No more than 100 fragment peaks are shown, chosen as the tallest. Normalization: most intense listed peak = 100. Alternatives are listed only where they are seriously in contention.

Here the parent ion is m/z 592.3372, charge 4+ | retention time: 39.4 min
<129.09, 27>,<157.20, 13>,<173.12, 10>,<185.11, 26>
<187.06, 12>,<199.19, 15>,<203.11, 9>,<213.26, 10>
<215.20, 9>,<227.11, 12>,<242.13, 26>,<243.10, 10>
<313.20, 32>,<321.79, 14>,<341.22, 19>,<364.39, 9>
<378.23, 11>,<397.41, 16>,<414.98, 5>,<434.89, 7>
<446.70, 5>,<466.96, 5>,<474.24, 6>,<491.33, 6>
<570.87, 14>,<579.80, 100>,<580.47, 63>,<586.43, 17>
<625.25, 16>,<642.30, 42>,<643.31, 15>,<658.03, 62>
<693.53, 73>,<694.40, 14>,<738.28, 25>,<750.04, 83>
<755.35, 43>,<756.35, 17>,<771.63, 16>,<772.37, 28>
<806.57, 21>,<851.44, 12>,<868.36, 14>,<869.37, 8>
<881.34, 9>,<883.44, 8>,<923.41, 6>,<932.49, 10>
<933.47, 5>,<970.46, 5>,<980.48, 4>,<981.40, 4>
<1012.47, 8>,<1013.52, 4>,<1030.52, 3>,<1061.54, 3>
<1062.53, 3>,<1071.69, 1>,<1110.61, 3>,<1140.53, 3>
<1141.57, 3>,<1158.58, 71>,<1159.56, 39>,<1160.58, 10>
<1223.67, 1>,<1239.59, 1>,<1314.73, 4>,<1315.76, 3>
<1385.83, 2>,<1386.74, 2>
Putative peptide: ITANQNLIIAGVPESEKAKIEK
Estimated confidence: 99%
Mods: none | Monoisotopic mass: 2365.3217 Da | Precursor error: -0.8 ppm | Explained intensity: 64% | Backbone bonds with an ion: 10 of 21 | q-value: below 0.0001 | Measured neutral mass: 2365.320 Da | Order not fixed by the main ion series: I1-T2, A3-N6, G11-V12, S15-E21
Fragment matches: 579.80 y10++, 750.04 y14++, 693.53 y13++, 1158.58 y10, 658.03 y12++, 755.35 b7, 642.30 b6, 1159.56 y10 iso1, 129.09 y1-H2O, 738.28 b7-NH3, 806.57 y15++, 756.35 b7 iso1, 625.25 b6-NH3, 643.31 b6 iso1, 321.79 b6++, 868.36 b8, 187.06 a2, 851.44 b8-NH3, 378.23 b7++, 932.49 y8, 215.20 b2, 869.37 b8 iso1, 434.89 b8++, 491.33 b9++, 466.96 y8++, 933.47 y8 iso1, 980.48 b19-H2O++, 1314.73 y12, 1061.54 y9, 1315.76 y12 iso1, 1110.61 b21++, 1141.57 y10-NH3, 1140.53 y10-H2O, 1385.83 y13, 1386.74 y13 iso1

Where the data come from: Digestion protease: trypsin. Note that the data were acquired on Orbitrap Fusion with HCD fragmentation. Low-resolution MS/MS; allow 0.5 m/z on fragment masses.